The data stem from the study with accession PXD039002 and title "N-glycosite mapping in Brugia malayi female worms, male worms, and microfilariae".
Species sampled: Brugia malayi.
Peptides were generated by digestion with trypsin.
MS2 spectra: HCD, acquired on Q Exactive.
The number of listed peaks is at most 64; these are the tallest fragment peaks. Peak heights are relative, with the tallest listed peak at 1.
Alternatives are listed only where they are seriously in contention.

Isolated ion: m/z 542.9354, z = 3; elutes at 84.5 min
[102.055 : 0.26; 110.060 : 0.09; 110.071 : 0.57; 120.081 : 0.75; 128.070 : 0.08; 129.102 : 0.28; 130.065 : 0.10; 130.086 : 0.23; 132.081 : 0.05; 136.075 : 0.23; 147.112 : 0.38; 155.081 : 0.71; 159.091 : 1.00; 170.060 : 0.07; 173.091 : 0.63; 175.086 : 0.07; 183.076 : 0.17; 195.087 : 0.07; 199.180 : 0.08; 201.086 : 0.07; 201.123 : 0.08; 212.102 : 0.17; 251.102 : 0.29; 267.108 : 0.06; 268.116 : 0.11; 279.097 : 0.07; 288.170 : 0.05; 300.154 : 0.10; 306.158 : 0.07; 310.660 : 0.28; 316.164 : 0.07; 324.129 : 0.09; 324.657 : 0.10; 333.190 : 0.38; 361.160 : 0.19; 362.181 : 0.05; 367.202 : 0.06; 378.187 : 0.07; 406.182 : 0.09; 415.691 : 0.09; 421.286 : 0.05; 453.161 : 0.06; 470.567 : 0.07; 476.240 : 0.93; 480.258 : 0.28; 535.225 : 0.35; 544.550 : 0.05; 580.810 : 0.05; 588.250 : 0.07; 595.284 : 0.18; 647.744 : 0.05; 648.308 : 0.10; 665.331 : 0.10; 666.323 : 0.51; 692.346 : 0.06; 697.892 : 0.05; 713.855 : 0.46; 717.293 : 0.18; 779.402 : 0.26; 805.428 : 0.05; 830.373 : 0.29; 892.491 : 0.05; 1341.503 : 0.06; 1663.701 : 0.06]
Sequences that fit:
1) EAPNGHELIADFWK - 99%
PTMs: none; Monoisotopic mass: 1625.7838 Da; Error: +0.3 ppm; Share of listed intensity explained: 73%; Bond coverage: 9 of 13; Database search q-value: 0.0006; Precursor neutral mass: 1625.784 Da
Assignments:
y1	147.112
y2	333.190
y3	480.258
y4	595.284
y5	666.323
y6	779.402
y7	892.491
y11^2	665.331
y12^2	713.855
y12^3	476.240
b2	201.086
y1-H2O	129.102
y1-NH3	130.086
y2-NH3	316.164
y5-H2O	648.308
y5-H2O^2	324.657
b2-H2O	183.076
b6-H2O	588.250
b7-H2O	717.293
b8-H2O	830.373
b8-H2O^2	415.691
a1	102.055
a2	173.091
internal GH	195.087
internal PN	212.102
internal HE	267.108
internal IAD	300.154
internal GHE	324.129
internal PNGH	406.182
internal PNGHE	535.225
Imm-H	110.071
Imm-F	120.081
Imm-W	159.091